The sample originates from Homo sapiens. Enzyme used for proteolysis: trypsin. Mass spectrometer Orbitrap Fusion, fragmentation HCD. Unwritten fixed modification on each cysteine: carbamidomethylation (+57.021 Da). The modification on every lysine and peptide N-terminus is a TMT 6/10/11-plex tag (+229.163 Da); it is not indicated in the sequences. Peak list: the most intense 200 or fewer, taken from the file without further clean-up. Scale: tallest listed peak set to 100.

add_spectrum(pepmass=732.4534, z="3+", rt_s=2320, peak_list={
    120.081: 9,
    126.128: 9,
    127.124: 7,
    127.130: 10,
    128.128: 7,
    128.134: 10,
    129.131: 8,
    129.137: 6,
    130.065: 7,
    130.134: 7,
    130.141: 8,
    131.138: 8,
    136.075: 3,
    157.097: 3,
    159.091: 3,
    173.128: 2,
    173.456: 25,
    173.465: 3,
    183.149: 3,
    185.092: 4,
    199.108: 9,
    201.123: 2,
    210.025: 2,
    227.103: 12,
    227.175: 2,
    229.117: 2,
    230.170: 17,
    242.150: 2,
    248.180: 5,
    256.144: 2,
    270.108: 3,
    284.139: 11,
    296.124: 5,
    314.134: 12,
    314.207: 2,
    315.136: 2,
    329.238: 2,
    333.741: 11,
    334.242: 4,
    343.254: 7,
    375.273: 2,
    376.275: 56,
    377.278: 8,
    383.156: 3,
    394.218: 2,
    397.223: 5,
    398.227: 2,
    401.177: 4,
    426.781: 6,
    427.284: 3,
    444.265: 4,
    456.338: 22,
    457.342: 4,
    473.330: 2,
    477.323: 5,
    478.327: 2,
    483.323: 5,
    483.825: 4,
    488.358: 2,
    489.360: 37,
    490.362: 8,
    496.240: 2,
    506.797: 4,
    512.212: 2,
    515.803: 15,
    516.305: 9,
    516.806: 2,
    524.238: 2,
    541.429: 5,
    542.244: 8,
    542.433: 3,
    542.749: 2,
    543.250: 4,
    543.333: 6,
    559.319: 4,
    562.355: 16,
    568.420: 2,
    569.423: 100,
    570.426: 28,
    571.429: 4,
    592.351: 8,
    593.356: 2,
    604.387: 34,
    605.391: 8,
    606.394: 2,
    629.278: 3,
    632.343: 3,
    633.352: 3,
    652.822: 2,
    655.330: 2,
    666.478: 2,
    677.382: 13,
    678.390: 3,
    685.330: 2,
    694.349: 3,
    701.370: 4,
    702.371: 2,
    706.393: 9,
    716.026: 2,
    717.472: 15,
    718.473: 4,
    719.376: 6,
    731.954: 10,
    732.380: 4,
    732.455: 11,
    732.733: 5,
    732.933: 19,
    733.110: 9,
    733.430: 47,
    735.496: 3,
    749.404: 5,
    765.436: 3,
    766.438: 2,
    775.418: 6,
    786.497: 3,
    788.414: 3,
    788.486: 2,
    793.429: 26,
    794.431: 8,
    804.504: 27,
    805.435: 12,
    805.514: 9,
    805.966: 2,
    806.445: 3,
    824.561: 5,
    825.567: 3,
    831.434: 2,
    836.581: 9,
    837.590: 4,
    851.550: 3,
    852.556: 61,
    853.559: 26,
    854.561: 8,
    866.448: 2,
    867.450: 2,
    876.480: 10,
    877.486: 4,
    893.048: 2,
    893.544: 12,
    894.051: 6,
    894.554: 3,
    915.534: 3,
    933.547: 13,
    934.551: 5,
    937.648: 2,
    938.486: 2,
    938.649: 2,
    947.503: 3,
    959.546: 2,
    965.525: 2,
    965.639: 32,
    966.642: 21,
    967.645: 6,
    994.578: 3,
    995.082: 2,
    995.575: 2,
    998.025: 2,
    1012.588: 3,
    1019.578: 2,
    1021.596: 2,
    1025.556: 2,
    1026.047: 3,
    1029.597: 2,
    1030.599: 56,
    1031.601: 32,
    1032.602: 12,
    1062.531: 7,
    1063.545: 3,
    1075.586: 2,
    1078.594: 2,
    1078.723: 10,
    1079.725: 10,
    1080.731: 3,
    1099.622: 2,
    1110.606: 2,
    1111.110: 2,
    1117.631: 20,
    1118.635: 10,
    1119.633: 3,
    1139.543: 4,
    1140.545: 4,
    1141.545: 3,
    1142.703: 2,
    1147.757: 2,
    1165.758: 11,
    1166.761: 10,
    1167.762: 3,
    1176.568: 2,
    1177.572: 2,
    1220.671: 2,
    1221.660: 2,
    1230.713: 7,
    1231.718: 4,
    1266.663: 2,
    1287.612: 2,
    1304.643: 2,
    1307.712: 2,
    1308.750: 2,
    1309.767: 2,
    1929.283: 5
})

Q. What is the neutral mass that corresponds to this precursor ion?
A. 2194.338 Da; that is (m/z − 1.00728) times 3.

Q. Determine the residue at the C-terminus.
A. It is lysine (K).

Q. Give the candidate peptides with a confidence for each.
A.
1. ILIPWLLSPESLDIK	99%

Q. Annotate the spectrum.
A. 376.28 -> y1; 489.36 -> y2; 604.39 -> y3; 717.47 -> y4; 804.50 -> y5; 933.55 -> y6; 1030.60 -> y7; 515.80 -> y7^2; 1117.63 -> y8; 559.32 -> y8^2; 1230.71 -> y9; 765.44 -> y11^2; 343.25 -> b1; 456.34 -> b2; 569.42 -> b3; 666.48 -> b4; 852.56 -> b5; 965.64 -> b6; 1078.72 -> b7; 1165.76 -> b8; 786.50 -> y5-H2O; 915.53 -> y6-H2O; 1012.59 -> y7-H2O; 506.80 -> y7-H2O^2; 1099.62 -> y8-H2O; 541.43 -> a3; 824.56 -> a5; 937.65 -> a6; 732.46 -> precursor^3; 157.10 -> int. SP-CO; 173.13 -> int. LS-CO; 185.09 -> int. SP; 199.11 -> int. PE-CO; 201.12 -> int. LS; 227.10 -> int. PE; 227.18 -> int. LI; 229.12 -> int. LD; 256.14 -> int. PW-CO; 284.14 -> int. PW; 296.12 -> int. SPE-H2O; 314.13 -> int. SPE; 314.21 -> int. LLS; 397.22 -> int. IPW; 542.24 -> int. PESLD; 655.33 -> int. PESLDI; 159.09 -> imm. W; 230.17 -> intact tag; 126.13 -> reporter ion; 127.12 -> reporter ion; 127.13 -> reporter ion; 128.13 -> reporter ion; 128.13 -> reporter ion; 129.13 -> reporter ion; 129.14 -> reporter ion; 130.13 -> reporter ion; 130.14 -> reporter ion; 131.14 -> reporter ion; 315.14 -> int. SPE isotope; 377.28 -> y1 isotope; 398.23 -> int. IPW isotope; 457.34 -> b2 isotope; 490.36 -> y2 isotope; 516.31 -> y7^2 isotope; 516.81 -> y7^2 2nd isotope; 542.43 -> a3 isotope; 543.25 -> int. PESLD isotope; 570.43 -> b3 isotope; 571.43 -> b3 2nd isotope; 605.39 -> y3 isotope; 606.39 -> y3 2nd isotope; 718.47 -> y4 isotope; 805.51 -> y5 isotope; 825.57 -> a5 isotope; 853.56 -> b5 isotope; 854.56 -> b5 2nd isotope; 934.55 -> y6 isotope; 938.65 -> a6 isotope; 966.64 -> b6 isotope; 967.65 -> b6 2nd isotope; 1031.60 -> y7 isotope; 1032.60 -> y7 2nd isotope; 1079.73 -> b7 isotope; 1080.73 -> b7 2nd isotope; 1118.64 -> y8 isotope; 1119.63 -> y8 2nd isotope; 1166.76 -> b8 isotope; 1167.76 -> b8 2nd isotope; 1231.72 -> y9 isotope
Probable co-eluting peptide: TATESFASDPILYRPVAVALDTK, charge 4, m/z 731.66; its peaks: 477.32 -> y2; 592.35 -> y3; 632.34 -> b4; 719.38 -> b5; 866.45 -> b6; 1139.54 -> b9; 1142.70 -> y9